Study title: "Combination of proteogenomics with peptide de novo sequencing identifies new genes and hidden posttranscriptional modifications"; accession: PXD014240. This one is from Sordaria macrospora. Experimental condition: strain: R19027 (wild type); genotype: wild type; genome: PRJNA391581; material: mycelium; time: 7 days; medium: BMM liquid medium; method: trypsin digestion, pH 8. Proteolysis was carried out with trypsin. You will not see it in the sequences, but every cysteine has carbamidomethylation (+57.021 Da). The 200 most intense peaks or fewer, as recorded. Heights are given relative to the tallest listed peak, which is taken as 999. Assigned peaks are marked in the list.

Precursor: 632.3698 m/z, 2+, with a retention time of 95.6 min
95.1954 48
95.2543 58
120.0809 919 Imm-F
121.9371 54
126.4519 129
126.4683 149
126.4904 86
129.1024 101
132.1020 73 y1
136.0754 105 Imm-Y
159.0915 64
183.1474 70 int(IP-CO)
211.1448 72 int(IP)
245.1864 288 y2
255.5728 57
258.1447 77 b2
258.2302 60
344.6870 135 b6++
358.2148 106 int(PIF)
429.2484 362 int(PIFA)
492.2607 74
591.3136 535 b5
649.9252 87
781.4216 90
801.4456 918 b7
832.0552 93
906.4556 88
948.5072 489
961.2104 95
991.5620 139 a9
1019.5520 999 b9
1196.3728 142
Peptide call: KEYGIPIFAIL - 0.99
Modifications: none
Elemental formula: C63H98N12O15
Calculated mass: 1262.7275 Da
Mass error: -1.9 ppm
Backbone bonds with an ion: 6 of 10
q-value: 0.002
From protein: Orotate phosphoribosyltransferase (SMACR_01699, A0A8S9A5H5)
Precursor neutral mass: 1262.725 Da
Peptide ends: one end was not made by the enzyme